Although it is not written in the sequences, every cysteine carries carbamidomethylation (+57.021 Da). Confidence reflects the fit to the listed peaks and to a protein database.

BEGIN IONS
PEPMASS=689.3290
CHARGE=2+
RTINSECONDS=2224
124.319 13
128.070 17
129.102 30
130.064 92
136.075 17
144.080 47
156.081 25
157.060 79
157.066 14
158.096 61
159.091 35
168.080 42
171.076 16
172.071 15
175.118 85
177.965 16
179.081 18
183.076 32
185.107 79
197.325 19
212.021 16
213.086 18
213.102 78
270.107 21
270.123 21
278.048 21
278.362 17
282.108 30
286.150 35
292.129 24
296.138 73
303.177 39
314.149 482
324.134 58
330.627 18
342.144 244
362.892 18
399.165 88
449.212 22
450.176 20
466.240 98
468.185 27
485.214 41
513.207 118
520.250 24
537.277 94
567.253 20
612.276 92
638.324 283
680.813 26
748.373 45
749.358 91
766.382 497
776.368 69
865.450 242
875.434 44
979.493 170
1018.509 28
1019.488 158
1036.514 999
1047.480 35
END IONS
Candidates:
* (+26.02)-EWGNVQTAYQR: 90%
Calculated mass: 1376.6473 Da
Mass error: -2.8 ppm
Explained intensity: 79%
Organism: Flavobacterium johnsoniae
Stretches of unproven order: E1-W2
Fragment matches: 128.070: a1 | 136.075: immonium Y | 159.091: immonium W | 172.071: internal-GN | 175.118: y1 | 286.150: y2-NH3 | 292.129: internal-YQ | 303.177: y2 | 314.149: a2 | 324.134: b2-H2O | 342.144: b2 | 399.165: b3 | 449.212: y3-NH3 | 466.240: y3 | 485.214: a4 | 513.207: b4 | 520.250: y4-NH3 | 537.277: y4 | 612.276: b5 | 638.324: y5 | 680.813: precursor-NH3++ | 748.373: y6-H2O | 749.358: y6-NH3 | 766.382: y6 | 865.450: y7 | 979.493: y8 | 1018.509: y9-H2O | 1019.488: y9-NH3 | 1036.514: y9

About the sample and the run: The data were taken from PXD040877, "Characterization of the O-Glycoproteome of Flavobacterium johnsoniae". The sample comes from Flavobacterium johnsoniae UW101. Conditions of this sample: strain: UW101; extract: SDS-PAGE gel bands, trypsin digest. Digestion enzyme: trypsin. Instrument for these spectra: Orbitrap Fusion Lumos.